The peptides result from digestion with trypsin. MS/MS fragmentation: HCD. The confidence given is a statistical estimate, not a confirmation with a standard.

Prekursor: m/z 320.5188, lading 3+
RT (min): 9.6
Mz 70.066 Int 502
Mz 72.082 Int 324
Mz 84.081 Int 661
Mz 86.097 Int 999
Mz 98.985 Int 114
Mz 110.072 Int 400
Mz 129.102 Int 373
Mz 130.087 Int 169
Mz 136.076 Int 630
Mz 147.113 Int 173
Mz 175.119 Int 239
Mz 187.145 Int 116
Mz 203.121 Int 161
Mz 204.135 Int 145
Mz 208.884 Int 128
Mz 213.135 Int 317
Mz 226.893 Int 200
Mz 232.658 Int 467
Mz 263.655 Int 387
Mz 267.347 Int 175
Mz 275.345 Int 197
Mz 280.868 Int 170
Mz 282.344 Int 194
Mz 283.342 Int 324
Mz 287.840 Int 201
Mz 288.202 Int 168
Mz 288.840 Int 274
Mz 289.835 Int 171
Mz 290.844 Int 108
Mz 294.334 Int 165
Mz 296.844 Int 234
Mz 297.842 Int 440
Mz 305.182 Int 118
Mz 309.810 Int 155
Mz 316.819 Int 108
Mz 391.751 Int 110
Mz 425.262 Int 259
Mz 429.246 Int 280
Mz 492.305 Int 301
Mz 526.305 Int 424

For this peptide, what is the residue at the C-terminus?
Lysine (K)

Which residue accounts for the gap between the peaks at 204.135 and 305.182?
Gap of 101.047 observed, consistent with residue mass 101.048 for threonine (T).

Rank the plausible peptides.
VRVHYTGK
Match probability: 99%

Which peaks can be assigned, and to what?
ion	m/z
imm K-NH3	84.08
imm Y	136.08
imm H	110.07
y1-H2O+	129.10
imm V	72.08
b4+	492.31
y1+	147.11
y1-NH3+	130.09
y2+	204.14
y3+	305.18

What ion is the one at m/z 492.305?
The ion observed at m/z 492.305 is b4+. It represents the first 4 residues (VRVH), charge 1+.

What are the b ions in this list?
b4.